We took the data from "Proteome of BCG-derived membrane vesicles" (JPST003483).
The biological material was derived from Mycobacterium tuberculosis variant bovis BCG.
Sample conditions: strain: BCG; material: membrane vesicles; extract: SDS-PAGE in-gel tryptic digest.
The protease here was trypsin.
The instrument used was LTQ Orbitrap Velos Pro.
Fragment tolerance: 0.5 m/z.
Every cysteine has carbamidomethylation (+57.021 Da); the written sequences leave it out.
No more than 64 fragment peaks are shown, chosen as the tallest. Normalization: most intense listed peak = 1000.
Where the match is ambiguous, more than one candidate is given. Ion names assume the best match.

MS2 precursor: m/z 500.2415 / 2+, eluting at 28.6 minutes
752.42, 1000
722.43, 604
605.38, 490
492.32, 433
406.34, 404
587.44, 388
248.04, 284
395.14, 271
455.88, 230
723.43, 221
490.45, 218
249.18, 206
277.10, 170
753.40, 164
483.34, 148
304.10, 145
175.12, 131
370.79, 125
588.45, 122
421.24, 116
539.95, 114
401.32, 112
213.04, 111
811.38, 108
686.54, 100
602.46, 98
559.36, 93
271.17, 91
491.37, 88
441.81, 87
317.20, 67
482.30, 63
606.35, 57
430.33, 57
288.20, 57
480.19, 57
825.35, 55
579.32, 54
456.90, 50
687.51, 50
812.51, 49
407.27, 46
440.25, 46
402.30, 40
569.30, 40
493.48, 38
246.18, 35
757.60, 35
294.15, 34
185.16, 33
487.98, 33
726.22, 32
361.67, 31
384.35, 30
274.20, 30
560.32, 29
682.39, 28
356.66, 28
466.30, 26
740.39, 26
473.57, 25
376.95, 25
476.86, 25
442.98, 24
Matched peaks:
175.12 → y1 +R
274.20 → y2 +V
421.24 → y3 +M[+15.9949]
492.32 → y4 +A
605.38 → y5 +L
752.42 → y6 +F
248.04 → b2 +SC
395.14 → b3 +F
579.32 → b5 +LA
726.22 → b6 +M[+15.9949]
825.35 → b7 +V
493.48 → y4 isotope
606.35 → y5 isotope
753.40 → y6 isotope
Plausible peptides:
1. SCFLAM[+15.9949]VR, probability 99%
Modified residues: oxidation on M6; Monoisotopic mass: 998.4678 Da; Mass error: +0.7 ppm; Intensity explained: 38%; Bonds covered: 6 of 7; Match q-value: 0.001; Species: Mycobacterium tuberculosis; Observed mass: 998.468 Da